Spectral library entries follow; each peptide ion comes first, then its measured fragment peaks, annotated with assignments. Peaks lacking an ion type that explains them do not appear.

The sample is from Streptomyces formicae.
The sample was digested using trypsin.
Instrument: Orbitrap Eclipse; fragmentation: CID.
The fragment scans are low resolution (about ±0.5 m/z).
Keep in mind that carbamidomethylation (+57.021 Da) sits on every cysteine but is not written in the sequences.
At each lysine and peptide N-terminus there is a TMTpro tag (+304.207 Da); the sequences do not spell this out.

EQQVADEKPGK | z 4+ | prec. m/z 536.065
303.14: 61 <y3^2>
451.38: 7 <y1>
508.34: 10 <y2>
527.34: 25 <y9^3>
605.39: 100 <y3>
606.37: 21 <y3+i>
641.43: 9 <y6^2>
690.44: 6 <b3>
768.91: 62 <b8^2>
Reliability: very high

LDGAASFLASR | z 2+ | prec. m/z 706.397
316.14: 3 <y3-NH3>
390.31: 6 <a1>
418.31: 18 <b1>
446.28: 2 <y4>
533.34: 77 <b2>
534.30: 5 <b2+i>
576.29: 4 <y5-NH3>
590.32: 4 <b3>
633.35: 7 <a4>
661.35: 8 <b4>
663.38: 3 <y6-NH3>
680.32: 12 <y6>
681.33: 5 <y6+i>
697.38: 39 <parent-H2O^2>
732.48: 7 <b5>
734.41: 3 <y7-NH3>
751.44: 7 <y7>
801.41: 7 <b6-H2O>
819.52: 8 <b6>
822.41: 2 <y8>
879.45: 100 <y9>
880.40: 15 <y9+i>
948.47: 6 <b7-H2O>
966.47: 11 <b7>
994.50: 38 <y10>
995.39: 6 <y10+i>
1079.56: 14 <b8>
1150.65: 9 <b9>
1219.61: 2 <b10-H2O>
1237.56: 10 <b10>
1238.65: 2 <b10+i>
Reliability: very high